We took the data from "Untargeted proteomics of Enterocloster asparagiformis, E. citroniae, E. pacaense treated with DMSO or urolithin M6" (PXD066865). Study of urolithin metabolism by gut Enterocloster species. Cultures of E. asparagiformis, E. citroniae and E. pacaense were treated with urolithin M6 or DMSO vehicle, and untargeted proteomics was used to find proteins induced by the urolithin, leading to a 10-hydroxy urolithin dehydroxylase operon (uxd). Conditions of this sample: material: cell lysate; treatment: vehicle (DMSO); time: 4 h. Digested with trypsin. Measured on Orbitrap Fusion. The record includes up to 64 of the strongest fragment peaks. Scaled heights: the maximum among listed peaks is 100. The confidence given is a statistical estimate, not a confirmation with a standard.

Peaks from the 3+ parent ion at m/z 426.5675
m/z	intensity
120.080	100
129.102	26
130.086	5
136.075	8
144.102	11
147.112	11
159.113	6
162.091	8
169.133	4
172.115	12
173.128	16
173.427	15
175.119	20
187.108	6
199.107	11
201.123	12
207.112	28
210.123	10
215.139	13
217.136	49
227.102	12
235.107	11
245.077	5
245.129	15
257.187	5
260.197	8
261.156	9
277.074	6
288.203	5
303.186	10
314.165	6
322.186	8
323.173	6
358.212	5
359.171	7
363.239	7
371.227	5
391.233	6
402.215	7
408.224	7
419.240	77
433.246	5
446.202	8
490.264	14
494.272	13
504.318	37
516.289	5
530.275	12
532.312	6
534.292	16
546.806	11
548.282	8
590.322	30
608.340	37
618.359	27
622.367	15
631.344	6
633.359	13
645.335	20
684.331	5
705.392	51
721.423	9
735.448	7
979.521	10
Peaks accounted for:
y1+	175.119
y2+	322.186
y3+	419.240
y3++	210.123
y4+	548.282
y5+	645.335
y5++	323.173
b3+	371.227
b4+	534.292
b5+	633.359
y3-NH3+	402.215
y4-H2O+	530.275
y5-H2O++	314.165
imm(F)	120.080
imm(Y)	136.075
Shortlist:
  AIK[+58.0055]YVPEPFR - 70%